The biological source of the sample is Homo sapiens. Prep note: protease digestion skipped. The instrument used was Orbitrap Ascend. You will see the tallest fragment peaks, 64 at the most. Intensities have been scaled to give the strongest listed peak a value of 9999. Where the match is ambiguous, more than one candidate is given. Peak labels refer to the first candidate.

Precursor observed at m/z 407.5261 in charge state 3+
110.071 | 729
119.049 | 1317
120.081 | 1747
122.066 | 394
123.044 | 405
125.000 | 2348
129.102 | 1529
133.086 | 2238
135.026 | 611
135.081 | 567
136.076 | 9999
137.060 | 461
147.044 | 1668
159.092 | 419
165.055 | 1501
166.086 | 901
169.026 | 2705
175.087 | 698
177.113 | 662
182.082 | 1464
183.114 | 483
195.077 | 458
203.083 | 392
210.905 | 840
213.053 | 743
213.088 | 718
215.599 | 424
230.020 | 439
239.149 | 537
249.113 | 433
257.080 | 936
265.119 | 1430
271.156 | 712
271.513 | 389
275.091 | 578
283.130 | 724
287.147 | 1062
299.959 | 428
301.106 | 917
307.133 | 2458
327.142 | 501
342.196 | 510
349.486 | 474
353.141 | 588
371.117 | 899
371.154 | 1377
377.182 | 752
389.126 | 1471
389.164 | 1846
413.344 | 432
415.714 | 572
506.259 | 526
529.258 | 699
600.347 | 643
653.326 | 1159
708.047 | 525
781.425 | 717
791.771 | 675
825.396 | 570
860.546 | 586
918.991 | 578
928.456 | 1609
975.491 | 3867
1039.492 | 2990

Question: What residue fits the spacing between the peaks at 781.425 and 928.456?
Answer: A gap of 147.031 fits methionine (M) with oxidation, residue mass 147.035.

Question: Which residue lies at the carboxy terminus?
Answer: It is tyrosine (Y).

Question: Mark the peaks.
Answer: 182.082: y1 +Y | 283.130: y2 +T | 653.326: y5 +DRV | 781.425: y6 +K | 928.456: y7 +M[Oxidation] | 529.258: y8^2 +E | 1039.492: b8 | 975.491: b8-CH4SO | 265.119: a2 | 136.076: imm(Y)

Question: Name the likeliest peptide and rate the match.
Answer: YEM[Oxidation]KDRVTY
How sure: firm, 99%
Lower-ranked matches: none in contention

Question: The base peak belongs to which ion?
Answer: Peak at m/z 136.076, assigned imm(Y): the immonium ion of tyrosine.

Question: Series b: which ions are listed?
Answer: b8.

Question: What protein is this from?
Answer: Dedicator of cytokinesis protein 8 (DOCK8, Q8NF50), residues 1875 to 1883.

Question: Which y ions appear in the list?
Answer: y1, y2, y5, y6, y7 and y8.